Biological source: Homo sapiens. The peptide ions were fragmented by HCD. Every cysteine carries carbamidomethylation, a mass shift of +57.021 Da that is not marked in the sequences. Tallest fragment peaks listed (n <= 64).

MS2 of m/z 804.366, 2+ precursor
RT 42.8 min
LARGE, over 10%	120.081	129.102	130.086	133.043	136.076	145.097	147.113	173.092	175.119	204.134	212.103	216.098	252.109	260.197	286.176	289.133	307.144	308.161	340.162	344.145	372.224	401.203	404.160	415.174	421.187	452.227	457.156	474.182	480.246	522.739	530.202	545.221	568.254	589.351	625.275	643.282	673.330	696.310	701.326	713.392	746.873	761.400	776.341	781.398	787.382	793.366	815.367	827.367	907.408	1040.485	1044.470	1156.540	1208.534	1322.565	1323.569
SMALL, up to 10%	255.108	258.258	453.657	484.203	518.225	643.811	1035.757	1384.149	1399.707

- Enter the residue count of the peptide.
  Number of residues: 14.

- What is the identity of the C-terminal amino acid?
  The residue is lysine (K).

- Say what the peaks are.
  147.113 [y1]; 307.144 [y2]; 421.187 [y3]; 568.254 [y4]; 625.275 [y5]; 696.310 [y6]; 793.366 [y7]; 907.408 [y8]; 1044.470 [y9]; 522.739 [y9++]; 1322.565 [y11]; 173.092 [b2]; 286.176 [b3]; 401.203 [b4]; 701.326 [b6]; 815.367 [b7]; 1040.485 [b10]; 129.102 [y1-H2O]; 130.086 [y1-NH3]; 289.133 [y2-H2O]; 404.160 [y3-NH3]; 776.341 [y7-NH3]; 145.097 [a2]; 673.330 [a6]; 212.103 [int NP]; 252.109 [int HN]; 340.162 [int NPAG]; 415.174 [int YHN]; 530.202 [int DYHN]; 120.081 [F immonium]; 133.043 [C(cam) immonium]; 136.076 [Y immonium]; 1323.569 [y11 isotope]

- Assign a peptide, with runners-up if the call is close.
  TALDYHNPAGFNCK 99%